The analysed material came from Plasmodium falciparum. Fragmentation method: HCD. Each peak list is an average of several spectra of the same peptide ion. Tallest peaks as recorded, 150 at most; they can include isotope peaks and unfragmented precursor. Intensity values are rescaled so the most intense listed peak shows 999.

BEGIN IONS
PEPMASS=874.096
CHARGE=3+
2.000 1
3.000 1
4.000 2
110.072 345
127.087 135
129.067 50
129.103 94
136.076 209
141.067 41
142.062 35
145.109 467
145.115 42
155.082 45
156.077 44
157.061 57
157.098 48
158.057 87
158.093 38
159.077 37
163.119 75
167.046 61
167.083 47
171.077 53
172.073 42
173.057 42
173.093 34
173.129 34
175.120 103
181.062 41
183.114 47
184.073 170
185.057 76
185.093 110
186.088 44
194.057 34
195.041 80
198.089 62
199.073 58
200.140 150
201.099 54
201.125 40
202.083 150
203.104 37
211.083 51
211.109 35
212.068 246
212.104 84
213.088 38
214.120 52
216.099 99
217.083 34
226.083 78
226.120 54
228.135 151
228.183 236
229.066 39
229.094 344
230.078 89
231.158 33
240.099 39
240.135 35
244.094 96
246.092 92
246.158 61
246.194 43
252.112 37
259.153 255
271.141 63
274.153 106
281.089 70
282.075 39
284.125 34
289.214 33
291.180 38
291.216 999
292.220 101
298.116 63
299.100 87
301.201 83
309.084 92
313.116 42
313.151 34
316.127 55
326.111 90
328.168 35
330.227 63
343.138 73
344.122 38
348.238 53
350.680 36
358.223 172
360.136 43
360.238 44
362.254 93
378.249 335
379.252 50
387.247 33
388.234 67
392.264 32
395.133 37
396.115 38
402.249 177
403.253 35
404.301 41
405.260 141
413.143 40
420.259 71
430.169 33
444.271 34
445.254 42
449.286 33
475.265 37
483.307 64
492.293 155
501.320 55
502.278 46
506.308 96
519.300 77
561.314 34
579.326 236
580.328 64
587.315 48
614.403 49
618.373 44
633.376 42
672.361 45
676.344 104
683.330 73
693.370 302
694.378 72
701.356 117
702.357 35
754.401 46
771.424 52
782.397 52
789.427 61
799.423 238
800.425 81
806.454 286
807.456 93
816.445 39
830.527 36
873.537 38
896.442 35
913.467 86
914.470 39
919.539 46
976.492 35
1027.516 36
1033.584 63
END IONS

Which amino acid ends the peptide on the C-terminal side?
Lysine, symbol K.

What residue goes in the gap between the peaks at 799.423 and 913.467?
The peaks are 114.044 apart, matching asparagine (N) with residue mass 114.043.

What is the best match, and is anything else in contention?
* [iTRAQ4plex]-NVNNNVNNSNNNMNILNSNSK[iTRAQ4plex] (prob. 0.99)

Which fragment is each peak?
- y1, 291.216
- cleaved tag, 145.109
- y2, 378.249
- y5, 693.370
- y6, 806.454
- b1, 259.153
- b6, 799.423
- y4, 579.326
- b2, 358.223
- y3, 492.293
- y5-NH3, 676.344
- y1 iso1, 292.220
- y6 iso1, 807.456
- b7, 913.467
- b6 iso1, 800.425
- internal NNN, 343.138
- b5-NH3, 683.330
- y5 iso1, 694.378
- y4 iso1, 580.328
- internal NNS-H2O, 298.116
- a2, 330.227
- y8, 1033.584
- y6-NH3, 789.427
- internal NNS, 316.127
- b6-NH3, 782.397
- a6, 771.424
- y2 iso1, 379.252
- y7, 919.539
- y2-H2O, 360.238
- internal NNM, 360.136
- b7 iso1, 914.470
- y3-NH3, 475.265
- b8, 1027.516
- b7-NH3, 896.442
- internal VNN, 328.168
- y4-H2O, 561.314
- a3, 444.271
- a1, 231.158
- internal NNSN, 430.169

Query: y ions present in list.
y1, y2, y3, y4, y5, y6, y7 and y8.

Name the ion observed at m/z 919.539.
The identity of the m/z 919.539 peak is y7: the last 7 residues (ILNSNSK), charge 1+.

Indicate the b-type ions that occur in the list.
b1, b2, b6, b7 and b8.